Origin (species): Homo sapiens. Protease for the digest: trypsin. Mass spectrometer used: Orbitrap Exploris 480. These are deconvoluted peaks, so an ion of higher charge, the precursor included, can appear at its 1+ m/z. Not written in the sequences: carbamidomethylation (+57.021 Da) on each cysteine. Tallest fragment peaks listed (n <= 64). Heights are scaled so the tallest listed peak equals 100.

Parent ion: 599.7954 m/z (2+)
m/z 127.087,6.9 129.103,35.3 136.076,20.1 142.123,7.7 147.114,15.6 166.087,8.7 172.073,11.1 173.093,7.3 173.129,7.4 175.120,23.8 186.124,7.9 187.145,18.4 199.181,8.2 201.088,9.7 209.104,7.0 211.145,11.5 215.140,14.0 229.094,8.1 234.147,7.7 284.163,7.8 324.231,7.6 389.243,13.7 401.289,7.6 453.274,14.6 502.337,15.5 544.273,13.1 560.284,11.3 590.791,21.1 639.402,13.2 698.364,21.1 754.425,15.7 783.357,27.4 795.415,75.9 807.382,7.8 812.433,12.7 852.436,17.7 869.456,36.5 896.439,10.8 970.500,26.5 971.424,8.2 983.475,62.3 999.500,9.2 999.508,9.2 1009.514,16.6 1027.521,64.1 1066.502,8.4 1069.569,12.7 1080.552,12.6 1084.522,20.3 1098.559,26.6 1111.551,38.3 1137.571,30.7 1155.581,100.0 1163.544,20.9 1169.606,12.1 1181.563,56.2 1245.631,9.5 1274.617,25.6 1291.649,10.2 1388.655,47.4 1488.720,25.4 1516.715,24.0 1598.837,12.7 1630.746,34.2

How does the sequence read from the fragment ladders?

The neutral mass of the precursor (m/z 599.7954, 2+) is 1197.576 Da.

y ladder (C-terminus first), start = water + proton (19.018):
y1 175.120: +156.102 = R
y3 401.289: +226.169 = possibly L/I + L/I
y4 502.337: +101.048 = T
y5 639.402: +137.065 = H
y6 754.425: +115.023 = D
y7 869.456: +115.031 = D
y8 970.500: +101.044 = T
y9 1027.521: +57.021 = G
y10 1098.559: +71.038 = A
From the last y ion to the whole peptide (MH+): 100.02 = G with the terminal +43.01

The b series goes from the N-terminus, and its starting value is a proton (1.007):
b2 172.073: +171.066 = a gap consistent with G + N
b3 229.094: +57.021 = G

These singly charged ions give only part of the sequence: (+43.01)-GAGTDDHT<gap 226.169>R.

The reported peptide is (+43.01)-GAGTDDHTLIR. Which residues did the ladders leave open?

226.169 = LI (calculated 226.168)
The peptide's calculated mass is 1197.574 Da.

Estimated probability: 0.85
Explained peaks: y9 = 1027.521, y7 = 869.456, y10 = 1098.559, y8 = 970.500, y1 = 175.120, precursor-H2O^2+ = 590.791, y9-H2O = 1009.514, y6 = 754.425, y4 = 502.337, y5 = 639.402, y10-H2O = 1080.552, b2 = 172.073, b3 = 229.094, y3 = 401.289